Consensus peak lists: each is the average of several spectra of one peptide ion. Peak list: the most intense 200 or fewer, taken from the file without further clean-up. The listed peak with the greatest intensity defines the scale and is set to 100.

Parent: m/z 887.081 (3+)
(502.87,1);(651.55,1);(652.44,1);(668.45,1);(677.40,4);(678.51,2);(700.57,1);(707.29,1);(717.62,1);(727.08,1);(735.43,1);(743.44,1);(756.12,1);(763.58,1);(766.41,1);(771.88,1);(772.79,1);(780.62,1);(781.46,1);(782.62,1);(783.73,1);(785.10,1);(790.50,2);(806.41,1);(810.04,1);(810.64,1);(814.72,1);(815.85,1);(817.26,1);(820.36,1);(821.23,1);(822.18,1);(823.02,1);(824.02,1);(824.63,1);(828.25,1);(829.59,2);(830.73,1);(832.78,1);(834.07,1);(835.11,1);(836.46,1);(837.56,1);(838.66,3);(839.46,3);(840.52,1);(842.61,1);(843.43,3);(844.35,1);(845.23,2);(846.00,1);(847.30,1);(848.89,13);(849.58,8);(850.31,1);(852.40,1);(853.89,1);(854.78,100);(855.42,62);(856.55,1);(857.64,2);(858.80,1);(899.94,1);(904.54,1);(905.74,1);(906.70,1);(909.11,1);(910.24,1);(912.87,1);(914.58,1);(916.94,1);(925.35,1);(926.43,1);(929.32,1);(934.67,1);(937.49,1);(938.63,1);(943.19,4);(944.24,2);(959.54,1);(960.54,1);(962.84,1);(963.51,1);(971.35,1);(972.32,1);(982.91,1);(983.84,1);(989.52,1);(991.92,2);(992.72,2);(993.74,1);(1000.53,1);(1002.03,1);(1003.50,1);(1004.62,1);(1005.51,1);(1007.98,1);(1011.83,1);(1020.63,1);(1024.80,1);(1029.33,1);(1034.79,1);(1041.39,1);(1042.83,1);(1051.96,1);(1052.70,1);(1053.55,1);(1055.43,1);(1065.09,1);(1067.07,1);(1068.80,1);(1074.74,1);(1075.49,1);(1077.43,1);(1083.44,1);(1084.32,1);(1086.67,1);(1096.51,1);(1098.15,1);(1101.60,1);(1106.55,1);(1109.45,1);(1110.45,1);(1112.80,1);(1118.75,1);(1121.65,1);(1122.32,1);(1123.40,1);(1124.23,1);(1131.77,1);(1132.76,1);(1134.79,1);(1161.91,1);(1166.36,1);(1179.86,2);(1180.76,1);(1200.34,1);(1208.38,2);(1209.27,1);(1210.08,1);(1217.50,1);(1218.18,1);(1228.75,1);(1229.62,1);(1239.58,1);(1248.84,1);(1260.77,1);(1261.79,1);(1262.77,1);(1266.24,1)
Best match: YRELDNLVQEGNGS(ph)RLGGGSC(cam)LGK - 75% or YRELDNLVQEGNGSRLGGGS(ph)C(cam)LGK - 15%
The doubt is over which residue is modified.
Protein match: Chloroquine resistance transporter (CRT, Q8IBZ9)
Residues: 20-43
Fragment matches for the leading candidate: 848.89: y9 | 677.40: b5 | 838.66: b23^3 | 854.78: p-H3PO4^3 | 678.51: b5 13C

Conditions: Sample species: Plasmodium falciparum. Fragmentation = CID. The fragment scans are low resolution (about ±0.5 m/z).